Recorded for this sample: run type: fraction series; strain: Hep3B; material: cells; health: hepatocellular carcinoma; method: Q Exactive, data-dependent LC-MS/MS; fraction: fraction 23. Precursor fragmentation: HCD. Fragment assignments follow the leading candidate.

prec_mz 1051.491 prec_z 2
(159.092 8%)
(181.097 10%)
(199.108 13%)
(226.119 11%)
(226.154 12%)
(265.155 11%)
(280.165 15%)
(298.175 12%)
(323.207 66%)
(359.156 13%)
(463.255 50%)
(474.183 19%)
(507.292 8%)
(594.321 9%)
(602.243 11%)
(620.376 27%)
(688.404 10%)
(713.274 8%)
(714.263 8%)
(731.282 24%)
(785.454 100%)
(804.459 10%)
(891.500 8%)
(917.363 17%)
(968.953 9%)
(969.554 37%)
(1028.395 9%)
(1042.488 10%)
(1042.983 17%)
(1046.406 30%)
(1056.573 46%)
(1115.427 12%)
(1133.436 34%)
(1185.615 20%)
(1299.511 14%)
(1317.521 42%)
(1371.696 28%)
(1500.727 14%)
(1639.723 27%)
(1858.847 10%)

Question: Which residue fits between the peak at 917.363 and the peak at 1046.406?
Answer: The match is glutamate (E): gap 129.043, residue mass 129.043.

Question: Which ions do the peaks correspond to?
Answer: immonium W 159.092, int(PT-H2O) 181.097, int(PT) 199.108, b(2)-H2O 226.119, int(PK) 226.154, y(2) 265.155, int(PTV-H2O) 280.165, int(PTV) 298.175, int(PPK) 323.207, b(3) 359.156, y(4) 463.255, b(4) 474.183, int(PSPPK) 507.292, b(5) 602.243, int(PPKPTV) 620.376, y(6) 688.404, b(6)-H2O 713.274, b(6)-NH3 714.263, b(6) 731.282, y(7) 785.454, b(7) 917.363, b(17)^2 968.953, b(8)-H2O 1028.395, precursor-H2O^2 1042.488, precursor-NH3^2 1042.983, b(8) 1046.406, y(10) 1056.573, b(9)-H2O 1115.427, b(9) 1133.436, y(11) 1185.615, b(11)-H2O 1299.511, b(11) 1317.521, y(12) 1371.696, y(13) 1500.727, b(14) 1639.723, y(16) 1858.847

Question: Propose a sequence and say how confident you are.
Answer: DKDDQEWESPSPPKPTVF
Estimated confidence: very strong

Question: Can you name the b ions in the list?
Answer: b3, b4, b5, b6, b7, b8, b9, b11, b14 and b17.